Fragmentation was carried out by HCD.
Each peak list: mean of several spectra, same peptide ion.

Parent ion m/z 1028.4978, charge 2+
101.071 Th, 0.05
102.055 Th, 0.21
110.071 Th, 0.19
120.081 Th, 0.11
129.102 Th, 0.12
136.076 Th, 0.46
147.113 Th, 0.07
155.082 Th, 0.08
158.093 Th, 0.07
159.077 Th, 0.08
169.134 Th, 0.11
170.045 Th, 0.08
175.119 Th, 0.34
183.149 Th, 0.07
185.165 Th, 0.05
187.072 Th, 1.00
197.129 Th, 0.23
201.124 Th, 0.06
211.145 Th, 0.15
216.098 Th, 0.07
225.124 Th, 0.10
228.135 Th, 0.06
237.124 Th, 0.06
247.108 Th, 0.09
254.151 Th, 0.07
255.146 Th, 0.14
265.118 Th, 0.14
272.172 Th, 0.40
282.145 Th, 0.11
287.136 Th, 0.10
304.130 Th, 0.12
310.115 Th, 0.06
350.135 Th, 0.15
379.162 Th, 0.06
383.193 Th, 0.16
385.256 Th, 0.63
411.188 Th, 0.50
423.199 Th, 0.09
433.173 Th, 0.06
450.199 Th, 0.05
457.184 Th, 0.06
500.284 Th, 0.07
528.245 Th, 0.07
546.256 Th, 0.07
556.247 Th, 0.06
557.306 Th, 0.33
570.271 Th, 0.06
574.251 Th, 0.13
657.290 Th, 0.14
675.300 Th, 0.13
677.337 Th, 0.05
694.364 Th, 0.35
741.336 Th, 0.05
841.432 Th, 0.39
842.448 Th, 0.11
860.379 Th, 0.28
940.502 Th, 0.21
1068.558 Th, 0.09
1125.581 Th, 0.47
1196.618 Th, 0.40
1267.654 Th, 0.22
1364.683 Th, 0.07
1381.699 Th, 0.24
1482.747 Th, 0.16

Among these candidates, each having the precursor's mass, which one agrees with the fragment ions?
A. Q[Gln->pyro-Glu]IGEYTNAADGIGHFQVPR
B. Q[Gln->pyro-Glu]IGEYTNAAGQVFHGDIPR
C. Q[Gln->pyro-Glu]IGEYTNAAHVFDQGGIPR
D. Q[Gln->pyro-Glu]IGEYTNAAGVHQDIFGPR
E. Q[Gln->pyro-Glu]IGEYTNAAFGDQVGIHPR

Answer: B
Count of matched b and y ions: 13 for A, 20 for B, 14 for C, 14 for D and 13 for E.

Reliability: high
Labelled peaks:
175.12  y1
272.17  y2
385.26  y3
500.28  y4
557.31  y5
694.36  y6
841.43  y7
940.50  y8
1068.56  y9
1125.58  y10
1196.62  y11
1267.65  y12
1381.70  y13
1482.75  y14
225.12  b2
282.15  b3
411.19  b4
574.25  b5
675.30  b6
860.38  b8
158.09  y1-NH3
255.15  y2-NH3
677.34  y6-NH3
1364.68  y13-NH3
265.12  b3-NH3
657.29  b6-H2O
197.13  a2
254.15  a3
383.19  a4
546.26  a5
159.08  internal-GE-CO
183.15  internal-IP-CO
187.07  internal-GE
211.15  internal-IP
216.10  internal-TN
228.14  internal-QV
287.14  internal-TNA
310.12  internal-HGD
350.14  internal-GEY
379.16  internal-YTN
423.20  internal-HGDI
450.20  internal-YTNA
457.18  internal-FHGD
101.07  imm(Q)
102.06  imm(E)
110.07  imm(H)
120.08  imm(F)
136.08  imm(Y)
842.45  y7+i